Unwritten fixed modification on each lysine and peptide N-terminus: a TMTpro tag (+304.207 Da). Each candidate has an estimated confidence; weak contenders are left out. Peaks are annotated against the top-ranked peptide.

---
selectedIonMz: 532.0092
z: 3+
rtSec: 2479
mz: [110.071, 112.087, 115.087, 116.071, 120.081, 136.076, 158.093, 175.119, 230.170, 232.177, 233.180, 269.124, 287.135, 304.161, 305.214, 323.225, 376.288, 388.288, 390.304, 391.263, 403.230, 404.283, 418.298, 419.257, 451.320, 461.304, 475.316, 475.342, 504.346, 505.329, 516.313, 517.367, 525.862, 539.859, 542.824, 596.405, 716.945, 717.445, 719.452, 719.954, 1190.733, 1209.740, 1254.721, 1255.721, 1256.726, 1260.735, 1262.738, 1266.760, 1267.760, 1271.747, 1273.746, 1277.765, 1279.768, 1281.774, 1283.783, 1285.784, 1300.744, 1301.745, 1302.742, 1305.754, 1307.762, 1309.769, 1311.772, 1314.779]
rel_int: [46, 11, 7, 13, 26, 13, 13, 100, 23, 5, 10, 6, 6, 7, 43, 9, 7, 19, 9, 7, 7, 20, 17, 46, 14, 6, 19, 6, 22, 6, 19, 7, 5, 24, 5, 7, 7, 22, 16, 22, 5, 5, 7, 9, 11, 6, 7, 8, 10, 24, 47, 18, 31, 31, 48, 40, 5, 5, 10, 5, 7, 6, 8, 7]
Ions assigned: y1 = 175.119, y2 = 304.161, y3 = 403.230, y4 = 516.313, y7 = 1190.733, b1 = 404.283, b2 = 517.367, b3++ = 475.342, b4++ = 539.859, b5++ = 596.405, y1-NH3 = 158.093, y2-NH3 = 287.135, a1 = 376.288, immonium R-NH3 = 112.087, tag ion = 305.214
Leading candidate: VLKEIVER, probability 99%
Formula: C60[13C]14H130N14[15N]4O19
Precursor mass error: -3.3 ppm
Share of listed intensity explained: 27%
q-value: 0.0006
Taxon: Homo sapiens
Residues the ladder does not order: none

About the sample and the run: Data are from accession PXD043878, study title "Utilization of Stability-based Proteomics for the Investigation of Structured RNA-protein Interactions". Species: Homo sapiens. Sample details: strain: LNCaP; material: nuclear lysate. Proteolysis: trypsin. Mass spectrometer: Orbitrap Exploris 480. Fragmentation method: HCD.